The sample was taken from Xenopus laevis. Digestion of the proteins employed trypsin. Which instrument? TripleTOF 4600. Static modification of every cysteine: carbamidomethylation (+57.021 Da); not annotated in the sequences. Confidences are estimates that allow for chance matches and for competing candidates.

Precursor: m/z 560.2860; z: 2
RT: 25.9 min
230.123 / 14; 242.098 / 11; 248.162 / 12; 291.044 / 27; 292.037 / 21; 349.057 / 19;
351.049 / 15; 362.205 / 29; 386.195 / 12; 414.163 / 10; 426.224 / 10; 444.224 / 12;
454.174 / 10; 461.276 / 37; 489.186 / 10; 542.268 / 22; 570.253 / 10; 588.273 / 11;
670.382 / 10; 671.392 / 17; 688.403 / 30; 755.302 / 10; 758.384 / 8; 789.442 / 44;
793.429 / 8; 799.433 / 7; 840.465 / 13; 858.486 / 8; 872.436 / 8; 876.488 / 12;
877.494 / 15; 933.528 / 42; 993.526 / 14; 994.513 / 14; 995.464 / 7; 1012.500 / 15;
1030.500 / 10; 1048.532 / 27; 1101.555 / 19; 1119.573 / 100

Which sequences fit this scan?
ADGSTQVVNTK
Probability: 99%
Alternatives: none

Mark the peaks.
248.162,y2
362.205,y3
414.163,b5-H2O
461.276,y4
688.403,y6
876.488,y8
1048.532,y10
1119.573,precursor

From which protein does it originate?
Dihydrolipoyl dehydrogenase (dld.S, Q7T0W0), residues 167 to 177 (not unique: other genes encoding it, 1).

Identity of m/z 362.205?
m/z 362.205 is due to y3, that is, the last 3 residues (NTK), charge 1+.

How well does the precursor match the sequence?
The expected m/z is 560.2857, making the error +0.6 ppm.